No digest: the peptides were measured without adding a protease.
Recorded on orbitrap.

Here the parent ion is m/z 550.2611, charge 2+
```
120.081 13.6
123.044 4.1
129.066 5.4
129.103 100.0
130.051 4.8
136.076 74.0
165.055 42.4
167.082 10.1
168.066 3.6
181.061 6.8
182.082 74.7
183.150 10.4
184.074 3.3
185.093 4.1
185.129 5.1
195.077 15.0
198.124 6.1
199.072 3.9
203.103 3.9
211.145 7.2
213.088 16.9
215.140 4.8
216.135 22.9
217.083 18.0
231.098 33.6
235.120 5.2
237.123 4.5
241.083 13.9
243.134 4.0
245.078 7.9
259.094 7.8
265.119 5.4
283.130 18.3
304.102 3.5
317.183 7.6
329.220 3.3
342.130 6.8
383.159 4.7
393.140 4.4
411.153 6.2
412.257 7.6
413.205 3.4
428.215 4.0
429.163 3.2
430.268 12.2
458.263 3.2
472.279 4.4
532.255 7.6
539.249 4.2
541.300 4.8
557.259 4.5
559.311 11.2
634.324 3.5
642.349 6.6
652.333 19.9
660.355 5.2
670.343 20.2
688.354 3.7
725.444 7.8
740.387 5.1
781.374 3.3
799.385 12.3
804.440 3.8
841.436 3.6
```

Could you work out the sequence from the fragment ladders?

Converting the precursor at m/z 550.2611 (2+) to neutral mass gives 1098.508 Da.

Series: y; read from: C-terminus; start: water plus a proton (19.018):
y1 182.082: +163.064 = Y
y2 283.130: +101.048 = T
y? 740.387: +457.257 = a gap of unknown composition
y? 841.436: +101.049 = T
Step from the last y ion to MH+: 258.08 = a gap consistent with E + E

Start at 1.007 (a proton) and follow the b series from the N-terminus:
b2 259.094: +258.087 = a gap consistent with E + E
b? 688.354: +429.260 = a gap of unknown composition
MH+ - H2O - last b ion: 393.15 = a gap of unknown composition

Given the precursor mass, the b ion at 688.354 and the y ion at 740.387 break bonds that are 328.22 apart: a gap of unknown composition
Given the precursor mass, the b ion at 688.354 and the y ion at 283.130 break bonds that are 129.04 apart: E

Combined: {258.087}T{328.22}ETY. These steps give only the mass of each gap.

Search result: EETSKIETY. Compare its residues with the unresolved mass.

258.087: EE, 258.085 by calculation
328.22: SKI, 328.211 by calculation
Calculated mass 1098.508 Da; observed 1098.508 Da.

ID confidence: 99%
Annotated peaks:
y1+ 182.082
y2+ 283.130
y6+ 740.387
y7+ 841.436
b2+ 259.094
b6+ 688.354
y2-H2O+ 265.119
b2-H2O+ 241.083
b3-H2O+ 342.130
b4-H2O+ 429.163
b5-H2O+ 557.259
b6-H2O+ 670.343
b7-H2O+ 799.385
a2+ 231.098
a6+ 660.355
int(TSK) 317.183
int(SKI) 329.220
int(TSKI) 430.268
int(SKIE) 458.263
int(KIET) 472.279
imm Y 136.076